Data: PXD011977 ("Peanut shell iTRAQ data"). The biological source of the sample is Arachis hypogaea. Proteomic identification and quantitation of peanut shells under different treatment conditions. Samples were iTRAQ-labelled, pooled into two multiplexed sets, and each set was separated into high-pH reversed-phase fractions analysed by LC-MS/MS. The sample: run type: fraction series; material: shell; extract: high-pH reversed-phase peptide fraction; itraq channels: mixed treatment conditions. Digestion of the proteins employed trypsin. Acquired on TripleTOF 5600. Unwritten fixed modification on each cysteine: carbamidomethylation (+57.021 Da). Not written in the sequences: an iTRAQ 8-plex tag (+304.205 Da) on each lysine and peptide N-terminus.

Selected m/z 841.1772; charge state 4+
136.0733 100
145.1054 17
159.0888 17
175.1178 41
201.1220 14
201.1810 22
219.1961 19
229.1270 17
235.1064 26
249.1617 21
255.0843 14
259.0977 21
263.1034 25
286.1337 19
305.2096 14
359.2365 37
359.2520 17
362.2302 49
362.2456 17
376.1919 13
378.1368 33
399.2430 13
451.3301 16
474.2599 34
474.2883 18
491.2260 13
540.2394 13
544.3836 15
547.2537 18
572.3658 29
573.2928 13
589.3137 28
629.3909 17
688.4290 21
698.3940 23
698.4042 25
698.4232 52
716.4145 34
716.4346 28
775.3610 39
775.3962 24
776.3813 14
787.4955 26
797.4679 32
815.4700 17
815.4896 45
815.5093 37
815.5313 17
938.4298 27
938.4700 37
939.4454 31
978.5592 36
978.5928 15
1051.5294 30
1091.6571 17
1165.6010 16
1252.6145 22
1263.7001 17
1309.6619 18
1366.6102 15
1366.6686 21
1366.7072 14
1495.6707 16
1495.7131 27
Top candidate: GPLGSVYLDGIDFDIEGGSNLYWDDLAR - 0.99
Mods: only the fixed ones | Calculated mass: 3360.6457 Da | Intensity explained: 54% | Bond coverage: 17 of 27 | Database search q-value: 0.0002 | Protein: Acidic endochitinase (DS421_19g668200, A0A6B9VCC1) | Organism: Arachis hypogaea | Precursor neutral mass: 3360.680 Da | Order not shown by the fragments: P2-L3, D9-G10, I11-I15, S19-N20, W23-D24, L26-A27
Identified fragments: [(136.0733, "immonium Y"), (159.0888, "immonium W"), (175.1178, "y1"), (229.1270, "y2-17"), (235.1064, "int DF-28"), (263.1034, "int DF"), (305.2096, "cleaved tag"), (359.2365, "y3"), (362.2302, "b1"), (474.2599, "y4"), (544.3836, "a3"), (572.3658, "b3"), (629.3909, "b4"), (688.4290, "a5"), (698.4232, "b5-18"), (716.4145, "b5"), (775.3610, "y6"), (787.4955, "a6"), (797.4679, "b6-18"), (815.4896, "b6"), (938.4298, "y7"), (978.5592, "b7"), (1051.5294, "y8"), (1091.6571, "b8"), (1252.6145, "y10"), (1263.7001, "b10"), (1366.6102, "y12"), (1495.6707, "y13")]